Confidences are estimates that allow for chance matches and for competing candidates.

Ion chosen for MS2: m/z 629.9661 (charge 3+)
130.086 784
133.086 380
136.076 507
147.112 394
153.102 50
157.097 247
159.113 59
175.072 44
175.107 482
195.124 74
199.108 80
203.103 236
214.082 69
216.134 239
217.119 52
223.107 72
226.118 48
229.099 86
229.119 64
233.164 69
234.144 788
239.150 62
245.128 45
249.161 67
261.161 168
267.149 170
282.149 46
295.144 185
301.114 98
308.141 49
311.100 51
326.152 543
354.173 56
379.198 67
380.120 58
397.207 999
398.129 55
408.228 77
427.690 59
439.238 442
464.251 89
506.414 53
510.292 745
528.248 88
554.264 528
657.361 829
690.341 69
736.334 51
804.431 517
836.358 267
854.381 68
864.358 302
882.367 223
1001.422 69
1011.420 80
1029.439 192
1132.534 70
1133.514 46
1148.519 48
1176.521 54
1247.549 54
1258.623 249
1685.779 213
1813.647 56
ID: TTPPMLDSD[Dehydrated]GSFFLYSK
Confidence: very low, 35%
Other contenders: TTPPMLD[Dehydrated]SDGSFFLYSK (very low, 25%); TTPPMLDS[Dehydrated]DGSFFLYSK (very low, 15%); TTPPMLDSDGS[Dehydrated]FFLYSK (very low, 15%)
These differ only in where the modification sits.
Peak labels for the leading candidate:
130.086 784 y1-NH3
133.086 380 unknown
136.076 507 Y immonium
147.112 394 y1
153.102 50 unknown
157.097 247 unknown
159.113 59 unknown
175.072 44 unknown
175.107 482 a2
195.124 74 unknown
199.108 80 y3(2+)
203.103 236 b2
214.082 69 unknown
216.134 239 y2-H2O
217.119 52 y2-NH3
223.107 72 unknown
226.118 48 unknown
229.099 86 internal PM
229.119 64 internal LD
233.164 69 internal FL-CO
234.144 788 y2
239.150 62 unknown
245.128 45 unknown
249.161 67 unknown
261.161 168 internal FL
267.149 170 internal FF-CO
282.149 46 b3-H2O
295.144 185 internal FF
301.114 98 unknown
308.141 49 unknown
311.100 51 unknown
326.152 543 internal PPM
354.173 56 unknown
379.198 67 b4-H2O
380.120 58 unknown
397.207 999 b4
398.129 55 unknown
408.228 77 internal FFL
427.690 59 unknown
439.238 442 internal PPML
464.251 89 unknown
506.414 53 unknown
510.292 745 y4
528.248 88 b5
554.264 528 internal PPMLD
657.361 829 y5
690.341 69 unknown
736.334 51 unknown
804.431 517 y6
836.358 267 unknown
854.381 68 unknown
864.358 302 unknown
882.367 223 unknown
1001.422 69 unknown
1011.420 80 unknown
1029.439 192 unknown
1132.534 70 y10
1133.514 46 unknown
1148.519 48 unknown
1176.521 54 unknown
1247.549 54 y11
1258.623 249 unknown
1685.779 213 y15
1813.647 56 unknown

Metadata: The biological source of the sample is Homo sapiens. Sample conditions: material: cerebrospinal fluid. The proteins were cleaved with trypsin. Run on Q Exactive. Fragment peaks have been charge-reduced to 1+ wherever their charge could be determined.